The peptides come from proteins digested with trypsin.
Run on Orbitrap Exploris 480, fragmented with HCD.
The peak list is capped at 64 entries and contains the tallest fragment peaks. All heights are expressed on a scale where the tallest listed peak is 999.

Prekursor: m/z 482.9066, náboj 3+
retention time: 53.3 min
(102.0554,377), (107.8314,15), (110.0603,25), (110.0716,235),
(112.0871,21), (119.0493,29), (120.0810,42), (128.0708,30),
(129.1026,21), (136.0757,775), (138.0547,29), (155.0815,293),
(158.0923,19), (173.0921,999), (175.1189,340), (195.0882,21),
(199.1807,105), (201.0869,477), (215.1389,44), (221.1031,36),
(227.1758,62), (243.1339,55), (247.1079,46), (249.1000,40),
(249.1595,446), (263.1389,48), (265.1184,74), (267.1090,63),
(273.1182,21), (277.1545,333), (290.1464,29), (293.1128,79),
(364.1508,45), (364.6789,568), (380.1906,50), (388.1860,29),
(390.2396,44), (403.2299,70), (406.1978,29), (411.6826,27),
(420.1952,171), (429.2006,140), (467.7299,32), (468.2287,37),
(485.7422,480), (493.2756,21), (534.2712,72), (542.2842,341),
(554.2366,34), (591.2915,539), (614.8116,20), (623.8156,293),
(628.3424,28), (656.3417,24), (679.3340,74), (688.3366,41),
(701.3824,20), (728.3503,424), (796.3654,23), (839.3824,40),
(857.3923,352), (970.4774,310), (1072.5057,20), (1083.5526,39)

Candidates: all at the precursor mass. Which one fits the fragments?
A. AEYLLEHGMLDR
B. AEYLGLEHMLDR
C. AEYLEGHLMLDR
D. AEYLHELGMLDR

(A)

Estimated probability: 0.99
Peak annotations:
m/z 173.0921: a2
m/z 136.0757: immonium Y
m/z 364.6789: y6 2+
m/z 591.2915: y5
m/z 485.7422: y8 2+
m/z 201.0869: b2
m/z 249.1595: YL-CO internal
m/z 728.3503: y6
m/z 102.0554: immonium E
m/z 857.3923: y7
m/z 542.2842: y9 2+
m/z 175.1189: y1
m/z 277.1545: YL internal
m/z 970.4774: y8
m/z 623.8156: y10 2+
m/z 110.0716: immonium H
m/z 420.1952: y7-H2O 2+
m/z 429.2006: y7 2+
m/z 199.1807: LL-CO internal
m/z 293.1128: EY internal
m/z 265.1184: EY-CO internal
m/z 679.3340: y11-H2O 2+
m/z 534.2712: y4
m/z 403.2299: y3
m/z 267.1090: EH internal
m/z 227.1758: LL internal
m/z 243.1339: LE internal
m/z 380.1906: LEH internal
m/z 364.1508: b3
m/z 215.1389: LE-CO internal
m/z 390.2396: YLL internal
m/z 688.3366: y11 2+
m/z 249.1000: EH-H2O internal
m/z 839.3824: y7-H2O
m/z 1083.5526: y9
m/z 406.1978: EYL internal
m/z 388.1860: EYL-H2O internal
m/z 290.1464: y2
m/z 493.2756: LLEH internal
m/z 195.0882: HG internal
m/z 112.0871: immonium R-NH3
m/z 273.1182: y2-NH3
m/z 614.8116: y10-H2O 2+
m/z 158.0923: y1-NH3